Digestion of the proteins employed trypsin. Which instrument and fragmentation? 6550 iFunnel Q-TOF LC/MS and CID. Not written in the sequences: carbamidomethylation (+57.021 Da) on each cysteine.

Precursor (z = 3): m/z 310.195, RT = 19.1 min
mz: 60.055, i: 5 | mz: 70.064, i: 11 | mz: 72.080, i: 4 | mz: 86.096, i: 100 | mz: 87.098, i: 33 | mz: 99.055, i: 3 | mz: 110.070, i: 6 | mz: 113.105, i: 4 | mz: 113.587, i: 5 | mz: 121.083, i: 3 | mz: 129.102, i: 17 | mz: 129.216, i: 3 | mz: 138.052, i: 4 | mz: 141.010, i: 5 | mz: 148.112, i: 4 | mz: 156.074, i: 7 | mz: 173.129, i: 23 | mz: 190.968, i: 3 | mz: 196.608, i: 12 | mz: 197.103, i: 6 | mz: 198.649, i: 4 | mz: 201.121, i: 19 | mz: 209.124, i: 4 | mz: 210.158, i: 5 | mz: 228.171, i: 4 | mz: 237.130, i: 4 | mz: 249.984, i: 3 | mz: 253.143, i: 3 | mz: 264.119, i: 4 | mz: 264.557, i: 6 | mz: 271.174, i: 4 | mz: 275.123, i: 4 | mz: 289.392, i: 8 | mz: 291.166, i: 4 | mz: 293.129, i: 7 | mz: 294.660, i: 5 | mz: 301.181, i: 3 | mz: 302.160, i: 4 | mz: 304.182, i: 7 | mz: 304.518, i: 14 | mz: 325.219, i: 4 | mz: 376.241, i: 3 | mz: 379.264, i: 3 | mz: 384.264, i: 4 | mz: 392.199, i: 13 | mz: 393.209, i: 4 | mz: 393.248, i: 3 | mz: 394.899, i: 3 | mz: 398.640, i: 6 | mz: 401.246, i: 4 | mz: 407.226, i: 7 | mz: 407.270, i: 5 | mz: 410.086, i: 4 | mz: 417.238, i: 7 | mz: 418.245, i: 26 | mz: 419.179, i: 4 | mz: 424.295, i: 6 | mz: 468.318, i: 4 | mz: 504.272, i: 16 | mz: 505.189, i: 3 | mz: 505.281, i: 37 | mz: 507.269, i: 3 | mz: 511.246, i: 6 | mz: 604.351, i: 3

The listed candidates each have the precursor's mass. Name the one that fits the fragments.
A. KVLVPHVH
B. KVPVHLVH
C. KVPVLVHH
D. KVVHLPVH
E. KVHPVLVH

(C)

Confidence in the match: 90%
Fragment annotation:
156.074,y_1
293.129,y_2
392.199,y_3
196.608,y_3++
505.281,y_4
253.143,y_4++
604.351,y_5
228.171,b_2
325.219,b_3
424.295,b_4
275.123,y_2-H2O
210.158,b_2-H2O
407.270,b_4-NH3
304.518,prec-NH3+++
237.130,int. VH
70.064,imm(P)
72.080,imm(V)
86.096,imm(L/I)
110.070,imm(H)